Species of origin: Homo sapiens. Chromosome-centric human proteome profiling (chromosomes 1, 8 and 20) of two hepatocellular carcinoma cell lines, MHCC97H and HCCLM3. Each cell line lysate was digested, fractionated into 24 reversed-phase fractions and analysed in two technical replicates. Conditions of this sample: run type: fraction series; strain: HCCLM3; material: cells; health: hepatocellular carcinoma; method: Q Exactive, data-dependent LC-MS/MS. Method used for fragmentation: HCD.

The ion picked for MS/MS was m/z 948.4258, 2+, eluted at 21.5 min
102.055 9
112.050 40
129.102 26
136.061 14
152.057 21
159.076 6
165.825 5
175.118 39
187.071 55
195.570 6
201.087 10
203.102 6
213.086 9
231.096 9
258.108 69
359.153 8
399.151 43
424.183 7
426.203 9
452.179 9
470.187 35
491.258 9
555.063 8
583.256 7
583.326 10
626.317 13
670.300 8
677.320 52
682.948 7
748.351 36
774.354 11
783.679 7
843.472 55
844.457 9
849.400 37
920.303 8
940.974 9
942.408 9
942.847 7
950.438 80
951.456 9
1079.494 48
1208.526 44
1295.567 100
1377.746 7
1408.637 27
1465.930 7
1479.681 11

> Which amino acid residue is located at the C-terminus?
That is arginine (R).

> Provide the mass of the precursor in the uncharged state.
Evaluating 2 × (m/z − 1.00728) gives 1894.837 Da.

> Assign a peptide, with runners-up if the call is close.
1. ETGEALSEETTAGEQSTR 0.99

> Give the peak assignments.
[(1295.57, "y12"), (950.44, "y9"), (258.11, "internal EQ"), (187.07, "internal GE"), (677.32, "y6"), (1079.49, "y10"), (1208.53, "y11"), (399.15, "b4-H2O"), (175.12, "y1"), (849.40, "y8"), (748.35, "y7"), (470.19, "b5-H2O"), (1408.64, "y13"), (1479.68, "y14"), (201.09, "internal EA"), (491.26, "y4"), (213.09, "b2-H2O"), (102.06, "a1"), (231.10, "b2"), (670.30, "b7-H2O"), (359.15, "internal TGEA"), (203.10, "a2"), (159.08, "internal TG")]

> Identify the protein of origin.
Guanine nucleotide-binding protein-like 3 (GNL3, Q9BVP2), residues 511 to 528.

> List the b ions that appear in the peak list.
b2.